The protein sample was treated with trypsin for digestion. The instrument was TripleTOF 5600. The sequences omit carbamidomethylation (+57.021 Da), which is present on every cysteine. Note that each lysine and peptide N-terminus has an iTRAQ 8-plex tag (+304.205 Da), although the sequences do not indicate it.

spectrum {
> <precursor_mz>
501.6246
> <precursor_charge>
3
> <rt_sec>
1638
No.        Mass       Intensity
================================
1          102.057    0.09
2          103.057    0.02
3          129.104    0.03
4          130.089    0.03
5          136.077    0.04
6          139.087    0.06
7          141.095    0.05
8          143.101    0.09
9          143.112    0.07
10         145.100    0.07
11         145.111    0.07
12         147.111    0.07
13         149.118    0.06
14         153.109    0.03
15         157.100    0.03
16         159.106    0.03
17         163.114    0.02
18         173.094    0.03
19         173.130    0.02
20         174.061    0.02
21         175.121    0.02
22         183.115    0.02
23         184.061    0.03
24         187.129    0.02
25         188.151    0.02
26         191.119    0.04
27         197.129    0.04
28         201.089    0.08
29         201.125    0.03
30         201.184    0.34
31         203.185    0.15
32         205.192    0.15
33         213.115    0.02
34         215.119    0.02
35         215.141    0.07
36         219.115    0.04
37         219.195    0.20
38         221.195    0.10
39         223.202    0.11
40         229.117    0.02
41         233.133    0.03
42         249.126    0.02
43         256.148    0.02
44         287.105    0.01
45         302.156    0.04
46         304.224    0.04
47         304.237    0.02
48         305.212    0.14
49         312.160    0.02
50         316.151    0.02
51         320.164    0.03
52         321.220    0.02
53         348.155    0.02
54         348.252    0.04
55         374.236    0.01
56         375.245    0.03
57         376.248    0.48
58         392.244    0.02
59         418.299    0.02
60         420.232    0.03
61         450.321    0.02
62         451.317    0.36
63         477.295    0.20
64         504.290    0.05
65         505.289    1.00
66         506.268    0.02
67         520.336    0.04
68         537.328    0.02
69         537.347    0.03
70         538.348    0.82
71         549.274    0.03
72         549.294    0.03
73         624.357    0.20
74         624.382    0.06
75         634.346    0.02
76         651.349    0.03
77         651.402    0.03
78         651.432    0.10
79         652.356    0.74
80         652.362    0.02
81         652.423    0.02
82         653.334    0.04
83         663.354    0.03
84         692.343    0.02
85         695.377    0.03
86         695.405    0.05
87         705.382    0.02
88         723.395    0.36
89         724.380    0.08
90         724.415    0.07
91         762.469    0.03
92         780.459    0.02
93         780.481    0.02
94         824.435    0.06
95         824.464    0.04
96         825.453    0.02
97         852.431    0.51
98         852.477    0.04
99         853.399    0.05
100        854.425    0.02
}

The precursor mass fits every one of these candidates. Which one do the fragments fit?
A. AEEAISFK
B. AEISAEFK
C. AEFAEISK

C, AEFAEISK.

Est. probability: 0.99
Labelled peaks: y1 451.317 | y2 538.348 | y3 651.432 | y4 780.481 | b1 376.248 | b2 505.289 | b3 652.362 | b4 723.395 | b5 852.431 | y2-H2O 520.336 | y4-H2O 762.469 | b3-H2O 634.346 | b4-H2O 705.382 | a1 348.252 | a2 477.295 | a3 624.357 | a4 695.405 | internal IS-CO 173.130 | internal IS 201.125 | internal EFA 348.155 | cleaved tag 305.212